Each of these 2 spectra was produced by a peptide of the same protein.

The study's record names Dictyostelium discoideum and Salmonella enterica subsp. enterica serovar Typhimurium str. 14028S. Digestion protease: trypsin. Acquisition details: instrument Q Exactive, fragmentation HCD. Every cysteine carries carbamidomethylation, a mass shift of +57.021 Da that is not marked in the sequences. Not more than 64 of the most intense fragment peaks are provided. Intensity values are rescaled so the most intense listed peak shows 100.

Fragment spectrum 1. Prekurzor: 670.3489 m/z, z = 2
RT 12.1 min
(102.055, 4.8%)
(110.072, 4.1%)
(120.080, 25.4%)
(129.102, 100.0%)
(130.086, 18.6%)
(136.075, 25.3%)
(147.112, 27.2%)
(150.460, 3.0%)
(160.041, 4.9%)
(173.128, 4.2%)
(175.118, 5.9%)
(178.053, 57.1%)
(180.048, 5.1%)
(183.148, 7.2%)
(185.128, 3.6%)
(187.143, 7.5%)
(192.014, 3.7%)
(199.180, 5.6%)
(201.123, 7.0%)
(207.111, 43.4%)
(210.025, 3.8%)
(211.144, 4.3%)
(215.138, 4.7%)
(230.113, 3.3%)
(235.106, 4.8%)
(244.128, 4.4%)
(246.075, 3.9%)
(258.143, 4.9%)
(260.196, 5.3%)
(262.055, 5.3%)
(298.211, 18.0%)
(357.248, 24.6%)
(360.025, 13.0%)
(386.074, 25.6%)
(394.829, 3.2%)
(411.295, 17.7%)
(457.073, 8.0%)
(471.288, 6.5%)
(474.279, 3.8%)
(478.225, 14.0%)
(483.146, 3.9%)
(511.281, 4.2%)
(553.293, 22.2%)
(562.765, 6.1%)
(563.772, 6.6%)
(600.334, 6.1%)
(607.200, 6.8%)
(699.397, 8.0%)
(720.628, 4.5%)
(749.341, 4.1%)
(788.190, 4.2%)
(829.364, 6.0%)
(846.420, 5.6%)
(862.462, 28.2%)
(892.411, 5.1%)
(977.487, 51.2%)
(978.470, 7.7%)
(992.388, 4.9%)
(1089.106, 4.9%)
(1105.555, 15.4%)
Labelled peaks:
mz,ion
147.112,y1
260.196,y2
357.248,y3
471.288,y4
600.334,y5
699.397,y6
862.462,y7
977.487,y8
553.293,y9++
235.106,b2
478.225,b4
129.102,y1-H2O
130.086,y1-NH3
207.111,a2
183.148,PI-CO internal
211.144,PI internal
244.128,KD internal
102.055,immonium E
120.080,immonium F
136.075,immonium Y
Likeliest peptide: SFKDYVENPIK (0.99)

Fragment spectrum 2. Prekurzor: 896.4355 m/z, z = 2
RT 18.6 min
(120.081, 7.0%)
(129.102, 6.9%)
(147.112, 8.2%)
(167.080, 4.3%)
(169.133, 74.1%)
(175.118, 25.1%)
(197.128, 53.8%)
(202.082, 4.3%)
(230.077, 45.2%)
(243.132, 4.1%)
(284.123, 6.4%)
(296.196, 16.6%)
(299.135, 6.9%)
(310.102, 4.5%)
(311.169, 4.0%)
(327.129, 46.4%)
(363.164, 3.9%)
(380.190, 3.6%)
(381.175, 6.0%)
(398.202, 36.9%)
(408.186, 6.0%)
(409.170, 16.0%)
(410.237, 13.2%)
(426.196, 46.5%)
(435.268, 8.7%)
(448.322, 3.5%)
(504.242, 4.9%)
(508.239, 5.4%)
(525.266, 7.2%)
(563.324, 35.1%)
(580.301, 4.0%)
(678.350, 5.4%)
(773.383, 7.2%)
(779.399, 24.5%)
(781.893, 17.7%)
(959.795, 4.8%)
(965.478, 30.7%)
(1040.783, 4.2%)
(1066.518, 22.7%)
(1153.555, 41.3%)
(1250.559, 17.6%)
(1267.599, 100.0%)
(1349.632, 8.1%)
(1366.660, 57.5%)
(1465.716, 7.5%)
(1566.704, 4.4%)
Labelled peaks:
mz,ion
175.118,y1
435.268,y3
563.324,y4
678.350,y5
779.399,y6
965.478,y7
1066.518,y8
1153.555,y9
1267.599,y10
1366.660,y11
1465.716,y12
781.893,y13++
230.077,b2
327.129,b3
426.196,b4
525.266,b5
1250.559,y10-NH3
1349.632,y11-NH3
773.383,y13-NH3++
310.102,b3-NH3
408.186,b4-H2O
409.170,b4-NH3
508.239,b5-NH3
202.082,a2
299.135,a3
398.202,a4
169.133,PV-CO internal
197.128,PV internal
296.196,PVV internal
311.169,NPV internal
410.237,NPVV internal
504.242,DQFI internal
120.081,immonium F
Likeliest peptide: DNPVVNSTWTDQFIR (0.99)

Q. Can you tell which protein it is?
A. Dihydrolipoyllysine-residue acetyltransferase component of pyruvate dehydrogenase complex, mitochondrial (pdhC, P36413, Dictyostelium discoideum).

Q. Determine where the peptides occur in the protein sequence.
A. DNPVVNSTWTDQFIR (477-491), SFKDYVENPIK (622-632).

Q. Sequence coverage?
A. 4% of the protein: 26 of 635 residues.